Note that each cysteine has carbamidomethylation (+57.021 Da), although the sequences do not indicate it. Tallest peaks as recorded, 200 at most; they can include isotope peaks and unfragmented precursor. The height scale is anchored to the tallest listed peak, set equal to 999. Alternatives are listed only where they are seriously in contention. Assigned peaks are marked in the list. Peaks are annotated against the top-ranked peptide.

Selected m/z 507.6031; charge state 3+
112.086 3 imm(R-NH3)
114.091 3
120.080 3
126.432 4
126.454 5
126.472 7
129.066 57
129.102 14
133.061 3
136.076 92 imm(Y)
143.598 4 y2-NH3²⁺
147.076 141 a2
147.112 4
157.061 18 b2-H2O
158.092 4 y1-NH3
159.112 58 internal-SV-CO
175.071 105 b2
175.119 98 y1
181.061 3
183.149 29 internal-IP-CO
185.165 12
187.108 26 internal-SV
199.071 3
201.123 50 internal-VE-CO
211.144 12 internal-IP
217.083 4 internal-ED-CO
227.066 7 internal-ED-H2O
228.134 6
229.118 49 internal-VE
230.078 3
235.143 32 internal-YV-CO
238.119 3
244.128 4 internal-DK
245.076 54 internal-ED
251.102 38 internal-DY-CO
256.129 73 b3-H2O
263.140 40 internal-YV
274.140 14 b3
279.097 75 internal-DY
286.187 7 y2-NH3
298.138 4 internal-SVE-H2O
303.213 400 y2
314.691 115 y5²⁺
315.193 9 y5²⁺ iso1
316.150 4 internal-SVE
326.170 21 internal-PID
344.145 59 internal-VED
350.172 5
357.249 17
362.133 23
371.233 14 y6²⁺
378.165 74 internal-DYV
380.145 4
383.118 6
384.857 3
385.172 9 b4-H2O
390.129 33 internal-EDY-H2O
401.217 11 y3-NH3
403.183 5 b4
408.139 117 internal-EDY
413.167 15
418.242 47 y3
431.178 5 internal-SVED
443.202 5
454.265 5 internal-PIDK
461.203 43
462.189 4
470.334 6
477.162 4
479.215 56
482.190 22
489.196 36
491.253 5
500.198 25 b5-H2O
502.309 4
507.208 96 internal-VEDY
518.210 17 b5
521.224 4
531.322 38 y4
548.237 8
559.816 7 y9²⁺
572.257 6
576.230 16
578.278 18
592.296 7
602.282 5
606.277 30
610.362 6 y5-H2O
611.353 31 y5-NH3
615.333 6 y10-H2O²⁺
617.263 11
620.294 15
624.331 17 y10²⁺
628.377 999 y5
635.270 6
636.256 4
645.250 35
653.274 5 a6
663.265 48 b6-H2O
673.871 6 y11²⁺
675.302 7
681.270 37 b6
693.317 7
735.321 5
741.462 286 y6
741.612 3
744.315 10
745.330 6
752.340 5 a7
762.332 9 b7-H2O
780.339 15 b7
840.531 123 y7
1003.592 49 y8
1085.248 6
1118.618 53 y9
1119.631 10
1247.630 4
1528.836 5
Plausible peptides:
#1 SSVEDYVIPIDKR (0.99)
PTMs: none
Mass error: -0.5 ppm
Backbone bonds with an ion: 11 of 12
Precursor neutral mass: 1519.787 Da
Residues the ladder does not order: none

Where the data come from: The sample was obtained from Sordaria macrospora. Experimental condition: strain: R19027 (wild type); genotype: wild type; genome: PRJNA391581; material: mycelium; time: 7 days; medium: BMM liquid medium; method: trypsin digestion, pH 8. Proteins were subjected to digestion with trypsin.